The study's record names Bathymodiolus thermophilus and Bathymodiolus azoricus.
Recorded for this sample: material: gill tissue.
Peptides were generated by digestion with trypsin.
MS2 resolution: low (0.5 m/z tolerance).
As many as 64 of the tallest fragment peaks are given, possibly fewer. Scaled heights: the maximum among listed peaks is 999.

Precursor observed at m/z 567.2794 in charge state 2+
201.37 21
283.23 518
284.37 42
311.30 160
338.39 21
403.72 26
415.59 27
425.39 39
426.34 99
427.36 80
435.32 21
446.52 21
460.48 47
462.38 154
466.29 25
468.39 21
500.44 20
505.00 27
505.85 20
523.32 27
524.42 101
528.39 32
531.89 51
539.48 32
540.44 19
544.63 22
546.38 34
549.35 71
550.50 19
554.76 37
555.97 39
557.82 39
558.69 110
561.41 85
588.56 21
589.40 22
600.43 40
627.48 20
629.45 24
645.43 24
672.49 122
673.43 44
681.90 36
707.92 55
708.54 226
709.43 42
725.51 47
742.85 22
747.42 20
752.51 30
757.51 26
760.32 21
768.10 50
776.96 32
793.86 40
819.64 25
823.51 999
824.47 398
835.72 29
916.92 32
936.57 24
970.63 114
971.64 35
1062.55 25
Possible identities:
1) YFDFVSLDK (prob. 0.99)
Elemental formula: C55H76N10O16 | Calculated mass: 1132.5441 Da | Precursor error: +0.2 ppm | Bond coverage: 5 of 8 | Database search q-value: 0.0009 | Precursor neutral mass: 1132.544 Da
Fragment assignments:
283.23: a2
311.30: b2
426.34: b3
462.38: y4
558.69: p-H2O(2+)
561.41: y5
672.49: b5
673.43: b5+i
708.54: y6
709.43: y6+i
823.51: y7
824.47: y7+i
970.63: y8
971.64: y8+i